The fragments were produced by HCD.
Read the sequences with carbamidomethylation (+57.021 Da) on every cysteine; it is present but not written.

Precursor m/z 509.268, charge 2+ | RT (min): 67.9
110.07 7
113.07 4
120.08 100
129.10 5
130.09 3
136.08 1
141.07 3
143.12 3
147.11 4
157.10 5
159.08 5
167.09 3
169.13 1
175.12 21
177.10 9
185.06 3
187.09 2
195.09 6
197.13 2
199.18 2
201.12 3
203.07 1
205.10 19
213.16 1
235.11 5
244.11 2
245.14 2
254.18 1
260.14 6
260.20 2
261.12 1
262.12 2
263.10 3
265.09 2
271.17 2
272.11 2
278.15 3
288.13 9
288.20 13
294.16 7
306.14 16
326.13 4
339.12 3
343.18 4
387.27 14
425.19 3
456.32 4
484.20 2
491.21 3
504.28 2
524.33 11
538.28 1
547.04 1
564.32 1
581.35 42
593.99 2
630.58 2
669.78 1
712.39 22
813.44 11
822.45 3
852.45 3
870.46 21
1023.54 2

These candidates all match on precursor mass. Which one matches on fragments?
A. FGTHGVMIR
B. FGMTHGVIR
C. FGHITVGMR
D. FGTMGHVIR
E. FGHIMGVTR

D
Matched b and y ions by option: 7 for A, 7 for B, 4 for C, 10 for D and 4 for E.

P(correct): 99%
Peak annotations: imm. H at 110.07, imm. F at 120.08, internal GT-H2O at 141.07, internal GT at 159.08, internal GH-CO at 167.09, y1 at 175.12, a2 at 177.10, internal GH at 195.09, b2 at 205.10, internal VI at 213.16, y2-NH3 at 271.17, a3 at 278.15, b3-H2O at 288.13, y2 at 288.20, internal GHV at 294.16, b3 at 306.14, internal MGH at 326.13, y3 at 387.27, internal MGHV at 425.19, y4 at 524.33, y5-NH3 at 564.32, y5 at 581.35, y6 at 712.39, y7 at 813.44, y8-H2O at 852.45, y8 at 870.46